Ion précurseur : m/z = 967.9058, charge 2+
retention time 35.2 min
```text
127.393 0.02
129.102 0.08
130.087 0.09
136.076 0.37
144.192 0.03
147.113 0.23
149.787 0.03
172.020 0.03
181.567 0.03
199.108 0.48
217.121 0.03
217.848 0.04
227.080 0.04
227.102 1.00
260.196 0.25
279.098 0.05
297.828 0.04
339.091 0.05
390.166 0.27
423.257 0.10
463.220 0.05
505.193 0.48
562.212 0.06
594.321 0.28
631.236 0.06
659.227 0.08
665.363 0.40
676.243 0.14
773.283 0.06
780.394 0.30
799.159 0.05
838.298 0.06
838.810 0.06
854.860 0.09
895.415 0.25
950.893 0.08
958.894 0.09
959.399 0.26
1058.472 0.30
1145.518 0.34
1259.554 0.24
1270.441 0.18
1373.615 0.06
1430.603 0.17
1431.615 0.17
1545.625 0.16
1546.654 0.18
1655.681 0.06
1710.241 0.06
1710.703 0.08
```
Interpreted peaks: b2 227.102; b4 505.193; a2 199.108; y6 665.363; imm(Y) 136.076; y10 1145.518; y9 1058.472; y7 780.394; y5 594.321; b3 390.166; precursor-NH3++ 959.399; y2 260.196; y8 895.415; y11 1259.554; y1 147.113; b11 1270.441; y13 M+1 1431.615; y13 1430.603; y14 1545.625; y3 423.257; y1-NH3 130.087; precursor-H2O++ 958.894; y15++ 854.860; y1-H2O 129.102; b6-NH3 659.227; y12 1373.615; b7-NH3 773.283; b5 562.212; int YD 279.098
Candidate: PEYDGNNSYDDAGNYIK
ID confidence: 99%
Next best: none
PTMs: none
Chemical formula: C83H115N21O33
Precursor mass error: +0.2 ppm
Matched intensity: 85%
Backbone bonds with an ion: 14 of 16
Residues the ladder does not order: P1-E2, G13-N14

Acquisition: Sample species: Homo sapiens. The spectra were recorded with HCD fragmentation.